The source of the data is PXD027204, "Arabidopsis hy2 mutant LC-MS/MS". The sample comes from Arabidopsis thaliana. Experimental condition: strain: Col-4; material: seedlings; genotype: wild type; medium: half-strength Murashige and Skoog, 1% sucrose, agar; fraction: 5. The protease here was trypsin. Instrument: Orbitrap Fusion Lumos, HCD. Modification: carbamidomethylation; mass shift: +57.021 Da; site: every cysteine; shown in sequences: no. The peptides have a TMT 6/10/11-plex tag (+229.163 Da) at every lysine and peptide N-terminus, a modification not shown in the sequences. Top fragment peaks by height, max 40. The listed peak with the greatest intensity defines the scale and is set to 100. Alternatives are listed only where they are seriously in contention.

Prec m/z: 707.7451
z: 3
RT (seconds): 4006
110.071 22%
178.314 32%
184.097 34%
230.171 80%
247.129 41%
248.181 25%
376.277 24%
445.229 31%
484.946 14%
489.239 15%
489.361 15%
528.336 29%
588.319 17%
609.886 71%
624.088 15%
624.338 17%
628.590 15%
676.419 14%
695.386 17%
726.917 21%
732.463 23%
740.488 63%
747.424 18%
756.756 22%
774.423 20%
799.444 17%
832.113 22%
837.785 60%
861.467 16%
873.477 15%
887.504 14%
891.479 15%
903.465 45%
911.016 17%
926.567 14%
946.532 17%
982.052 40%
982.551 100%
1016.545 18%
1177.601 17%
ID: ASAETVDKEGWLK
Confidence: 0.99
Other candidates: none close
PTMs: only the fixed ones
Precursor error: +2.3 ppm
Intensity explained: 29%
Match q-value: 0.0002
Observed mass: 2120.213 Da
Assigned peaks:
  376.277 y1
  489.361 y2
  732.463 y4
  609.886 y6^2
  911.016 y12^2
  588.319 b4
  903.465 b7
  695.386 b9^2
  873.477 b12^2
  230.171 whole tag